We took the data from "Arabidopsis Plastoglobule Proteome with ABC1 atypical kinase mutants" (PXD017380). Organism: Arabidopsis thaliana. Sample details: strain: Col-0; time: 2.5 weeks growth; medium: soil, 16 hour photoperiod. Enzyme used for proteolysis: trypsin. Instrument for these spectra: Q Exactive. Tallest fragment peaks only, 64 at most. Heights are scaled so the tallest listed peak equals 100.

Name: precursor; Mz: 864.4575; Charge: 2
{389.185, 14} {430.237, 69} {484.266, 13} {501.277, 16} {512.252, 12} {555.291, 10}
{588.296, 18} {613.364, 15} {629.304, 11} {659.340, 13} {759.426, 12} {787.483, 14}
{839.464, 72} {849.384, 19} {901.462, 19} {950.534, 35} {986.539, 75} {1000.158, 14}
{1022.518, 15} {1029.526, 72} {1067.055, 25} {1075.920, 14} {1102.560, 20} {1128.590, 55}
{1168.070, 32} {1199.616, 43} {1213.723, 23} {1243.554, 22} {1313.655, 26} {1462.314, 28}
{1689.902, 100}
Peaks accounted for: y4 430.237 | y6 +SA 588.296 | y7 +A 659.340 | y9 +EL 901.462 | y10 +Q 1029.526 | y11 +V 1128.590 | y12 +A 1199.616 | y13 +N 1313.655 | b5-NH3 512.252
Peptide call: IGMLNAVQELASAPEGK
Posterior probability: 0.99
Mods: none | Precursor error: +4.7 ppm | Intensity explained: 35% | Bond coverage: 8 of 16 | Measured neutral mass: 1726.900 Da